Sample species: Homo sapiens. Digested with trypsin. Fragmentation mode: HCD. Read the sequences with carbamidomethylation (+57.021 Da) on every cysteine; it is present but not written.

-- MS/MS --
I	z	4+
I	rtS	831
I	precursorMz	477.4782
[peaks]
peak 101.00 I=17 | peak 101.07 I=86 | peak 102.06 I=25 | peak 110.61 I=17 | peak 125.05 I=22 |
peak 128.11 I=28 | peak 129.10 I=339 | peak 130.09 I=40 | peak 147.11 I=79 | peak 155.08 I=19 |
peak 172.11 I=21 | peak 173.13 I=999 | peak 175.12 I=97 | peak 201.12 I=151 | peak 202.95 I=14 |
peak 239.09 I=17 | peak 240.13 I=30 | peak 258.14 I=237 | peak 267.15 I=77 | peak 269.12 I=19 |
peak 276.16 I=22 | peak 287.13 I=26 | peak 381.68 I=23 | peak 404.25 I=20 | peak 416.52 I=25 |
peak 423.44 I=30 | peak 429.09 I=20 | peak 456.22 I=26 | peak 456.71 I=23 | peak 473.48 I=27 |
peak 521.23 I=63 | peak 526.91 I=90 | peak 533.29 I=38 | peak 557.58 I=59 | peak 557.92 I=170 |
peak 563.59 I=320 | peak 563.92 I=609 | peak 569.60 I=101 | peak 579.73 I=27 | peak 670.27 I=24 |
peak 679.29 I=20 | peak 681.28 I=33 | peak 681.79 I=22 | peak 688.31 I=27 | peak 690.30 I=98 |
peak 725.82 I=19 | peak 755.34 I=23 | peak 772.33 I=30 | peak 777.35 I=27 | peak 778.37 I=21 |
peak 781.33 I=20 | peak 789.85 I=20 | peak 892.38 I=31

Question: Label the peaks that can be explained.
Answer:
* 147.11 = y1
* 276.16 = y2
* 404.25 = y3
* 533.29 = y4
* 267.15 = y4^2
* 892.38 = y7
* 690.30 = y11^2
* 789.85 = y13^2
* 526.91 = y13^3
* 569.60 = y14^3
* 201.12 = b2
* 129.10 = y1-H2O
* 130.09 = y1-NH3
* 258.14 = y2-H2O
* 681.28 = y11-H2O^2
* 679.29 = b12-NH3^2
* 173.13 = a2
* 101.07 = imm(Q)
* 102.06 = imm(E)

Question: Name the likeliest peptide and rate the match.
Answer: SLQAKDEDKDEDEKEK
Confidence: confident, 99%

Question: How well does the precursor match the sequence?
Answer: Calculated m/z 477.4774 implies an error of +1.8 ppm.

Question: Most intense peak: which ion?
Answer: It is a2 at m/z 173.13: the first 2 residues (SL), charge 1+, minus CO.

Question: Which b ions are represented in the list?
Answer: b2.

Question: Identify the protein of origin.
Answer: Ubiquitin-protein ligase E3A (UBE3A, Q05086), residues 180 to 195.